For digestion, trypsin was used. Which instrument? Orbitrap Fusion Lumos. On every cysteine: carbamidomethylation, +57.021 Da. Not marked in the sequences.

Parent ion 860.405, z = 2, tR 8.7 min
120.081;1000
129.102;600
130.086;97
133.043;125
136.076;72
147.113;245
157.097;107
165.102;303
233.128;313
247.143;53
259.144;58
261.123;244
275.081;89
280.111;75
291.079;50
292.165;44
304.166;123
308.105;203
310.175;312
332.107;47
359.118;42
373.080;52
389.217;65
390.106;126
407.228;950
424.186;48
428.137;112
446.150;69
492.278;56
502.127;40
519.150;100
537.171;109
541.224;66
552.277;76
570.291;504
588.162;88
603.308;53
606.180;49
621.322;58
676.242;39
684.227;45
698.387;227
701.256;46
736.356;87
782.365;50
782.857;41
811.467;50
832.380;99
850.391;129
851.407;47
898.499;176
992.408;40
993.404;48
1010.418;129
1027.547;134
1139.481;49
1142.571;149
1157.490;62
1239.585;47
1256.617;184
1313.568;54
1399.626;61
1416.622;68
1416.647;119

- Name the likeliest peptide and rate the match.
  GVFCNDESIKYPYK
Confidence: very high

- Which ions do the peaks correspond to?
  147.11: y1, 310.18: y2, 407.23: y3, 570.29: y4, 698.39: y5, 811.47: y6, 898.50: y7, 1027.55: y8, 1142.57: y9, 1256.62: y10, 1416.65: y11, 782.37: y12^2, 157.10: b2, 304.17: b3, 1313.57: b11, 130.09: y1-NH3, 292.17: y2-H2O, 389.22: y3-H2O, 552.28: y4-H2O, 1239.59: y10-NH3, 1399.63: y11-NH3, 676.24: b6-NH3, 129.10: a2, 851.41: parent-H2O^2, 233.13: internal YP-CO, 247.14: internal VF, 261.12: internal YP, 275.08: internal CN, 280.11: internal FC-CO, 308.11: internal FC, 332.11: internal DES, 359.12: internal NDE, 390.11: internal CND, 424.19: internal YPY, 446.15: internal NDES, 492.28: internal SIKY, 519.15: internal CNDE, 120.08: imm(F), 133.04: imm(C(cam)), 136.08: imm(Y)

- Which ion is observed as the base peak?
  m/z 120.081 represents imm(F), namely the immonium ion of phenylalanine.